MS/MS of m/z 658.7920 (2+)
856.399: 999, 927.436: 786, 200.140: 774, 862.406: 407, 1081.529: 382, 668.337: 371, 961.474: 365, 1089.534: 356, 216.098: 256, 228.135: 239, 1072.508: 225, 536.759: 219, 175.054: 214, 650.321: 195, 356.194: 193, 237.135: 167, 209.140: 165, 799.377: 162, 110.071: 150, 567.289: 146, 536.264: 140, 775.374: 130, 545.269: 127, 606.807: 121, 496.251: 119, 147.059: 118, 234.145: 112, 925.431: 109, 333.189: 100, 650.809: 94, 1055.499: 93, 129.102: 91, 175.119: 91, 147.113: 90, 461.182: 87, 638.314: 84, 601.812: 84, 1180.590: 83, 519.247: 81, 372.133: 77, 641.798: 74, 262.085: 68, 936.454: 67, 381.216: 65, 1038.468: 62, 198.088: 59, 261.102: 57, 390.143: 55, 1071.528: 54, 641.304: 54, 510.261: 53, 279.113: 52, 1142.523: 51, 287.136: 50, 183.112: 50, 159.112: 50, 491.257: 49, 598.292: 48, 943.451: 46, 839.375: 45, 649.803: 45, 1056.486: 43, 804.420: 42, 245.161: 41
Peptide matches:
#1 CASQAGMTAYGTR 0.99
Modified residues: none
Elemental formula: C52H85N17O19S2
Theoretical neutral mass: 1315.5649 Da
Precursor mass error: +3.4 ppm
Organism: Mus musculus
Neutral mass: 1315.569 Da
Order not shown by the fragments: C1-A2, G11-T12
Fragment ions: 175.119 is y1; 333.189 is y3; 496.251 is y4; 567.289 is y5; 668.337 is y6; 799.377 is y7; 856.399 is y8; 927.436 is y9; 1055.499 is y10; 1142.523 is y11; 175.054 is b2; 262.085 is b3; 390.143 is b4; 461.182 is b5; 650.321 is y6-H2O; 839.375 is y8-NH3; 1038.468 is y10-NH3; 519.247 is y10-H2O²⁺; 372.133 is b4-H2O; 147.059 is a2; 287.136 is internal ASQ

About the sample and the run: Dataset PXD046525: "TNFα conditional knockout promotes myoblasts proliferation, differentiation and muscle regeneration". Source species: Mus musculus. Conditions of this sample: material: primary myoblasts; genotype: floxed control (Tnf flox); time: 2 days differentiation; extract: nuclear protein fraction. Cleaved with trypsin. Setup: Orbitrap Exploris 480, HCD.